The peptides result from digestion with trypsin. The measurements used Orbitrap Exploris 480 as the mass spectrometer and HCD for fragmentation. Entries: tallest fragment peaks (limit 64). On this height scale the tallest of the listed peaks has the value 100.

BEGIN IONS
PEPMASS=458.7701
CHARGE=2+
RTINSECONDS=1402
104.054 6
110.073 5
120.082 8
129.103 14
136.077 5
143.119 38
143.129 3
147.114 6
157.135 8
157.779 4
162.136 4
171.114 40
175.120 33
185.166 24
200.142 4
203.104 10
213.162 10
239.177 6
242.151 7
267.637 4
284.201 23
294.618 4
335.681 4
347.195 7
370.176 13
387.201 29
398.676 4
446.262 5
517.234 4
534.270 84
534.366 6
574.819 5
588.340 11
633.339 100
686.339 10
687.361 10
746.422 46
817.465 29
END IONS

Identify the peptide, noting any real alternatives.
VAIVFPDR
Estimated confidence: 0.99

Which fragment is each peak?
imm(F) = 120.082 | a2+ = 143.119 | b2+ = 171.114 | y1+ = 175.120 | int(IV-CO) = 185.166 | int(IV) = 213.162 | y4++ = 267.637 | b3+ = 284.201 | y3-NH3+ = 370.176 | y3+ = 387.201 | y4+ = 534.270 | y5+ = 633.339 | y6+ = 746.422 | y7+ = 817.465

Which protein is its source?
LarA-like N-terminal domain-containing protein (DEACI_0069, A0A8S0XB46), residues 66 to 73.

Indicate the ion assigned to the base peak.
m/z 633.339 corresponds to y5+, i.e. the last 5 residues (VFPDR), charge 1+.

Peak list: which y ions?
y1, y3, y4, y5, y6 and y7.

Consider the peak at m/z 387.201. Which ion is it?
The ion observed at m/z 387.201 is y3+. It represents the last 3 residues (PDR), charge 1+.